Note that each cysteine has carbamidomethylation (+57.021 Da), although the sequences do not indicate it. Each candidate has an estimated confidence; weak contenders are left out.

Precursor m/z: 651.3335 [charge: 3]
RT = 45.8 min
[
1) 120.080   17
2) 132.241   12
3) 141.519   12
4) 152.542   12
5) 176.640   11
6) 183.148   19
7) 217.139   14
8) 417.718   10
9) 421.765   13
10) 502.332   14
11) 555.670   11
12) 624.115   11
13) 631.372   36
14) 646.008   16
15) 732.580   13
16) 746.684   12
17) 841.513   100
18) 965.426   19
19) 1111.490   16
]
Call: IMGLHDDNSQPIEILTR
Assignment confidence: 60%
Fragment matches:
217.139: a2
502.332: y4
631.372: y5
841.513: y7
965.426: b9-H2O
1111.490: b10

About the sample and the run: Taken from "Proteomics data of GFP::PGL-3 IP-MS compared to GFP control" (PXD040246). In terms of species, the sample is from Caenorhabditis elegans. The sample: material: embryos; treatment: heat stress (26 °C); extract: GFP-Trap immunoprecipitation. Digestion of the proteins employed trypsin. The measurements used Orbitrap Exploris 480 as the mass spectrometer and HCD for fragmentation.